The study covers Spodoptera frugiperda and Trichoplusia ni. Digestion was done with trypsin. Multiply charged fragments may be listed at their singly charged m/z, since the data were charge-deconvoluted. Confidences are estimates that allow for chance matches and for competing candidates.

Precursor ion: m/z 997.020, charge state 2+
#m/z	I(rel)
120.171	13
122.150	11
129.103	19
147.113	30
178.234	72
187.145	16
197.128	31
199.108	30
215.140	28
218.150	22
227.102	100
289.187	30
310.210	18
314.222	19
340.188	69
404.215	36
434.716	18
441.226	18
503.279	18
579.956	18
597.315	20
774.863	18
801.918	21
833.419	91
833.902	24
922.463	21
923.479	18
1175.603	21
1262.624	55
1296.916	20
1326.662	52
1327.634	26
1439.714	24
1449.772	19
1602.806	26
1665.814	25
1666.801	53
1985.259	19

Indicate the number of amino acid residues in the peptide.
Length: 18 residues.

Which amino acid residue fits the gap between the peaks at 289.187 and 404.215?
It works out to 115.028, which fits aspartate (D) (residue mass 115.027).

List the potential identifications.
LTIPELSGLM[Oxidation]QQYVDAAK (confident)

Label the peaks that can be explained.
129.103 = y1-18, 147.113 = y1, 187.145 = a2, 197.128 = b2-18, 215.140 = b2, 218.150 = y2, 289.187 = y3, 310.210 = b3-18, 340.188 = internal IPE, 404.215 = y4, 503.279 = y5, 833.419 = y15^2+, 922.463 = y8, 1175.603 = y11-64, 1439.714 = y13, 1665.814 = y15

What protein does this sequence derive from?
carbonyl reductase (NADPH) (LOC113497936, A0A7E5VYY2, Trichoplusia ni), residues 160 to 177.

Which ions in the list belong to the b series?
b2.

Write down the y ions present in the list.
y1, y2, y3, y4, y5, y8, y13 and y15.

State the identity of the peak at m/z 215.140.
m/z 215.140 is b2: the first 2 residues (LT), charge 1+.